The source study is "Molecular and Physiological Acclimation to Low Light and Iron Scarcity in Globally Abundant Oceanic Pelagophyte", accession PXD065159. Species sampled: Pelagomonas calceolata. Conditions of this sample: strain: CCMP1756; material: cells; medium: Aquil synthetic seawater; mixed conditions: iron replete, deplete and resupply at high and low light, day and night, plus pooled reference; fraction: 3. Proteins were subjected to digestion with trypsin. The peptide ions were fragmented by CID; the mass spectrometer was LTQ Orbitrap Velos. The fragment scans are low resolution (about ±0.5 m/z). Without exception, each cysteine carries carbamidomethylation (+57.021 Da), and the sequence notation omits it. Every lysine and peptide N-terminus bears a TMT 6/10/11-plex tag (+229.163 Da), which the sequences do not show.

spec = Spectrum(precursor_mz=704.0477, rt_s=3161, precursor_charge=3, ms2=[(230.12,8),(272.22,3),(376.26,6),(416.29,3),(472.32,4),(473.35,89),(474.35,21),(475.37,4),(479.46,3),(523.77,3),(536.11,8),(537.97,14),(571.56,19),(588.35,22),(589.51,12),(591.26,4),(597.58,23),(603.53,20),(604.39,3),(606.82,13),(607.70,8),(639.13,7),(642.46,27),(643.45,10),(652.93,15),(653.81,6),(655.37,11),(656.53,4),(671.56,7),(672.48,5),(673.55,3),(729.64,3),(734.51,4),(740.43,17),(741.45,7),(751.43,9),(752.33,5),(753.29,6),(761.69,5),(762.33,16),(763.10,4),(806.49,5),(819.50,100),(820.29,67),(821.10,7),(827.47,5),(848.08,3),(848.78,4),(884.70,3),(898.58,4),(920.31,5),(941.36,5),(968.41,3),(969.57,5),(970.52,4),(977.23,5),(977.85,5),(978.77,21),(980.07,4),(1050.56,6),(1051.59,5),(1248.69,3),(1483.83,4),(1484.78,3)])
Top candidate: WGDKEMVSMDPK [99%]
Monoisotopic mass: 2109.1207 Da
Neutral mass: 2109.121 Da
Peaks accounted for: 376.26 y1 | 416.29 b1 | 473.35 y2 or b2 | 537.97 b5^2 | 588.35 y3 or b3 | 603.53 b6^2 | 652.93 b7^2 | 762.33 y9^2 or b9^2 | 806.49 y5 | 819.50 y10^2 or b10^2 | 848.08 y11^2